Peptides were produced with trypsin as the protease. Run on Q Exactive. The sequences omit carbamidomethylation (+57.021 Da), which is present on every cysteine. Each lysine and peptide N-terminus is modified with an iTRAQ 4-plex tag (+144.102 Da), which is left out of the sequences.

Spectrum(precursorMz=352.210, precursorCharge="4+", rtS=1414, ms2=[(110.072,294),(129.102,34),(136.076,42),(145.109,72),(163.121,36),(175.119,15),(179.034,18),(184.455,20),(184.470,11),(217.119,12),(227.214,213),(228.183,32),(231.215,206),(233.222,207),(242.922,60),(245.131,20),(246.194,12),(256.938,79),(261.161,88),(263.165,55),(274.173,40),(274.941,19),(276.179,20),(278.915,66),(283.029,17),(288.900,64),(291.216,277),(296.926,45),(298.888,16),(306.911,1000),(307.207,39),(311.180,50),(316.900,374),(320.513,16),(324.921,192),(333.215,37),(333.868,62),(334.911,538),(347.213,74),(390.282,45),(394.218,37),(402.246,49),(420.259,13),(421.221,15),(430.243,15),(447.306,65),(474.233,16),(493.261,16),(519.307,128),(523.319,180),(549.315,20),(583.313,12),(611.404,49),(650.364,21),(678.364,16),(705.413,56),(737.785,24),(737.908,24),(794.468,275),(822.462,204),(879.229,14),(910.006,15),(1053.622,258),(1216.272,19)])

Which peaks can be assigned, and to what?
y1 291.216, y2 390.282, y3 447.306, b2 421.221, b3++ 347.213, b4 822.462, b5+++ 320.513, y7-NH3++ 549.315, a4 794.468, H immonium 110.072, intact tag 145.109

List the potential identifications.
FEKEHGVK
Match confidence: very strong

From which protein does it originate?
Dihydrolipoyllysine-residue succinyltransferase component of 2-oxoglutarate dehydrogenase complex (sucB, A0AB74EBA8), residues 212 to 219 (other genes whose proteins hold it: 2).

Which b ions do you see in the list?
b2, b3, b4 and b5.

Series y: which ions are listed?
y1, y2 and y3.

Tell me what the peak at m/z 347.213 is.
m/z 347.213 is identified as b3++, representing the first 3 residues (FEK), charge 2+.